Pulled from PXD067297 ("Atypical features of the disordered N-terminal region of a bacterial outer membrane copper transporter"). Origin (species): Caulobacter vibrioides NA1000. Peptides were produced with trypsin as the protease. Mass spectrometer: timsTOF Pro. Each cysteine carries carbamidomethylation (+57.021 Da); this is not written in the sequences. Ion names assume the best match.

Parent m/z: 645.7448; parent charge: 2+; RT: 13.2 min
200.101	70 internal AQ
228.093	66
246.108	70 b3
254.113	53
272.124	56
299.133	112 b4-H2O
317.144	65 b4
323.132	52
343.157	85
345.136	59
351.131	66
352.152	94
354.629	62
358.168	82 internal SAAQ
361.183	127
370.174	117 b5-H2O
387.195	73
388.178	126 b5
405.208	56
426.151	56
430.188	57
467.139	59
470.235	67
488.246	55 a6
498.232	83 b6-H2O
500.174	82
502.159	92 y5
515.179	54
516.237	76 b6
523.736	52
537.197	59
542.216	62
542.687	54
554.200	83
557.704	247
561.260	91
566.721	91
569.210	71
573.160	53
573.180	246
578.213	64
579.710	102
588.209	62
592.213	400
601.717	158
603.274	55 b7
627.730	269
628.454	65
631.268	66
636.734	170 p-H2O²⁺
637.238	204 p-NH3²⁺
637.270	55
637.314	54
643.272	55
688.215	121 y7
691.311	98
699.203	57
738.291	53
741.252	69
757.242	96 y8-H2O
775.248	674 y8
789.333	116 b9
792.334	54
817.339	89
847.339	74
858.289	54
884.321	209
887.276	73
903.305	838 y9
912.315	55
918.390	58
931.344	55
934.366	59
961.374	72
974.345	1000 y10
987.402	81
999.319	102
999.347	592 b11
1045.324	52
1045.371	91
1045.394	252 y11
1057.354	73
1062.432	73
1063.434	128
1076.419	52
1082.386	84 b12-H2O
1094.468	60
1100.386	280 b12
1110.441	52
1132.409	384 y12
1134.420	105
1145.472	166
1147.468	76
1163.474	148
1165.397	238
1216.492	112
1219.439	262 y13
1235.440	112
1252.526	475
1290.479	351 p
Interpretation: ASSAAQSDAGDTTA and a potassium ion in place of a proton (+37.956 Da), position not fixed by the fragments
Probability correct: 90%
Taxon: Caulobacter vibrioides